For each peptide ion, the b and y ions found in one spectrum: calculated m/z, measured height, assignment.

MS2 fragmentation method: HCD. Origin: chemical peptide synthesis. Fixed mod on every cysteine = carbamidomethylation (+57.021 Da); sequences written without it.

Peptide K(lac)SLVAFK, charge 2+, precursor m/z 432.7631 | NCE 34
147.113 81 y1
288.155 32 b2
294.181 100 y2
365.218 97 y3
401.239 47 b3
464.287 35 y4
500.308 8 b4
571.345 5 b5
577.371 45 y5
664.403 100 y6

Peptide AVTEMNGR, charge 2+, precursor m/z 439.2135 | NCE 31
171.113 35 b2
175.119 5 y1
232.140 3 y2
239.116 1 y4++
272.160 5 b3
303.637 1 y5++
346.183 13 y3
354.161 4 y6++
403.695 1 y7++
477.224 45 y4
532.244 1 b5
606.266 28 y5
646.286 1 b6
707.314 100 y6
806.383 2 y7

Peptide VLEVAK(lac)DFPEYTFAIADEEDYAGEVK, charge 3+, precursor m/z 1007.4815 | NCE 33
147.113 19 y1
213.160 28 b2
246.181 24 y2
342.202 39 b3
375.224 6 y3
432.245 39 y4
441.271 14 b4
503.282 27 y5
512.308 15 b5
520.233 1 y9++
536.290 3 b9++
600.811 4 b10++
666.346 33 y6
682.343 4 b11++
712.424 26 b6
732.866 7 b12++
781.373 25 y7
806.401 1 b13++
827.451 23 b7
910.415 23 y8
974.519 53 b8
1039.458 26 y9
1071.572 3 b9
1154.485 73 y10
1200.615 29 b10
1225.522 100 y11
1338.606 37 y12
1363.678 7 b11
1409.643 24 y13
1464.726 6 b12
1556.712 8 y14
1657.759 3 y15
1682.831 2 b14
1820.823 1 y16

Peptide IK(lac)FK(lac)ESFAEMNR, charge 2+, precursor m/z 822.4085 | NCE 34
175.119 17 y1
289.162 4 y2
314.207 37 b2
420.202 11 y3
461.276 11 b3
549.245 8 y4
592.274 1 y9++
620.282 13 y5
661.392 2 b4
665.808 1 y10++
765.867 2 y11++
767.350 12 y6
854.383 37 y7
877.467 1 b6
983.425 45 y8
1183.541 44 y9
1330.610 100 y10
1530.726 4 y11

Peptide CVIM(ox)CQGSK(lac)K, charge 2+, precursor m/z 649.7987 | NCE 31
147.113 56 y1
310.174 6 y5++
347.229 35 y2
434.261 29 y3
491.282 100 y4
619.341 37 y5
808.315 6 b6